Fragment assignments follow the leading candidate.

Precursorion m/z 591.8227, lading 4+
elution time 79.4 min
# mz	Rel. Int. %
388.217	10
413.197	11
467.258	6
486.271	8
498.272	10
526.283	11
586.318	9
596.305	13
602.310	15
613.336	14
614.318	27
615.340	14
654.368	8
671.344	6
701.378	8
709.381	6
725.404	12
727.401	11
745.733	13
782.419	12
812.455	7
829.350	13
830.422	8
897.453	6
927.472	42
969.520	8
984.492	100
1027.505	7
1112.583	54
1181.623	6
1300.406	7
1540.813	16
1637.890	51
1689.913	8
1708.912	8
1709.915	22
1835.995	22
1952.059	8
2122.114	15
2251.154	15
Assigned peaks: y4 at 388.217 | y6 +DV at 602.310 | y7 +V at 701.378 | y8 +E at 830.422 | y9 +P at 927.472 | y10 +G at 984.492 | y11 +K at 1112.583 | y12++ +I at 613.336 | y15 +SLD at 1540.813 | y16 +P at 1637.890 | y17 +A at 1708.912 | y21 at 2122.114 | y22 +E at 2251.154 | b7 at 727.401 | b7-H2O at 709.381 | internal-PSLD at 413.197 | internal-PSLDI at 526.283
Potential peptides:
  LEGDIKAPSLDIKGPEVDVSGPK 99%
Modified residues: none
Theoretical neutral mass: 2363.2584 Da
Precursor error: +1.4 ppm
Source protein: Neuroblast differentiation-associated protein AHNAK (AHNAK, Q09666)
Species: Homo sapiens
Precursor neutral mass: 2363.262 Da

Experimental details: The biological source of the sample is Homo sapiens. Protein digestion was performed with trypsin. Instrument = timsTOF Pro 2.